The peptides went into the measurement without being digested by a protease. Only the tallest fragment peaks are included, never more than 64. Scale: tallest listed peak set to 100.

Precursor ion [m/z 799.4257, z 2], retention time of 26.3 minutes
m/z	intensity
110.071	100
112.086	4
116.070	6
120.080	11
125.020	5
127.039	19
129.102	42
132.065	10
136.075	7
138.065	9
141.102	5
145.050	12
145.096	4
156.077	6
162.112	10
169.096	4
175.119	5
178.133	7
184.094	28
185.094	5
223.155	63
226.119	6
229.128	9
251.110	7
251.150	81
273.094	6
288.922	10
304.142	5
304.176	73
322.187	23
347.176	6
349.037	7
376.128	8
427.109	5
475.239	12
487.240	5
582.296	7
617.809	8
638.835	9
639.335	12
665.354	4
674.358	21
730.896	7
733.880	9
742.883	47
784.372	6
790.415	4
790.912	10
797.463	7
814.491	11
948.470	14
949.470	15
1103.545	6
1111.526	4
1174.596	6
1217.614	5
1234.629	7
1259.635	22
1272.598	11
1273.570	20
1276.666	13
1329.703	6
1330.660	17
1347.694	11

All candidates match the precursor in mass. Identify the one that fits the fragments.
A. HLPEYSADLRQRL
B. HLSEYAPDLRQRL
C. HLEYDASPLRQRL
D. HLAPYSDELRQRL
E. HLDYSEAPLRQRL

Choose D, HLAPYSDELRQRL. Tally of matched b and y ions: 5 for A, 5 for B, 5 for C, 11 for D and 5 for E.

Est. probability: 0.99
Fragment annotation:
- Imm-H, 110.07
- Imm-R-NH3, 112.09
- Imm-Y, 136.08
- int(AP-CO), 141.10
- int(AP), 169.10
- a2, 223.16
- b2, 251.15
- b3-H2O, 304.18
- b3, 322.19
- b5, 582.30
- y10++, 638.84
- y10++ M+1, 639.34
- y11-H2O++, 665.35
- y11++, 674.36
- y12++, 730.90
- b12++, 733.88
- b7, 784.37
- p-H2O++, 790.42
- p-NH3++, 790.91
- y6-NH3, 797.46
- y6, 814.49
- y10-NH3, 1259.64
- y10, 1276.67
- y11-H2O, 1329.70
- y11-NH3, 1330.66
- y11, 1347.69